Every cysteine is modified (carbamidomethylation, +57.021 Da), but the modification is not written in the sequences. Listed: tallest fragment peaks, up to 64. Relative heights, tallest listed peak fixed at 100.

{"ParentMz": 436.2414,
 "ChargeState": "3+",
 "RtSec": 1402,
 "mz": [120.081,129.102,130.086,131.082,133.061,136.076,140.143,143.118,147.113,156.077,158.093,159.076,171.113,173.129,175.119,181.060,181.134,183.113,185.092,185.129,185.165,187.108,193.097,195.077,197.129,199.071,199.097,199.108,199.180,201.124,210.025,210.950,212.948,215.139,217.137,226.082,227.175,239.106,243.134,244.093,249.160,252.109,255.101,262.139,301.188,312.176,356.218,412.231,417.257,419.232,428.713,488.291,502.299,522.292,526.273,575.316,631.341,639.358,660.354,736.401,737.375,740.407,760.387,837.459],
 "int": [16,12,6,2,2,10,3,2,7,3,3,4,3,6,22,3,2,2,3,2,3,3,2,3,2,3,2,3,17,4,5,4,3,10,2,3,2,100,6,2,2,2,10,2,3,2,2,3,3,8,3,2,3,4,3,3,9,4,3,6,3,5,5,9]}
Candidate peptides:
1. LLENPTINHQK: secure
PTMs: none
Chemical formula: C57H95N17O18
Calculated mass: 1305.7041 Da
Share of listed intensity explained: 20%
Cleavages seen: 8 of 10
Organism: Homo sapiens
Neutral mass: 1305.702 Da
Matched peaks:
m/z 199.180: a2
m/z 129.102: y1-H2O
m/z 837.459: y7
m/z 419.232: y7^2+
m/z 147.113: y1
m/z 130.086: y1-NH3
m/z 740.407: y6
m/z 639.358: y5
m/z 412.231: y3
m/z 526.273: y4
m/z 356.218: b3
m/z 227.175: b2

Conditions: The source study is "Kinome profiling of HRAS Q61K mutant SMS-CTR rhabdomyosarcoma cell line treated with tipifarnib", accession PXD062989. Source organism: Homo sapiens. The protein sample was treated with trypsin for digestion. Mass spectrometer: Q Exactive HF. Fragmentation method: HCD.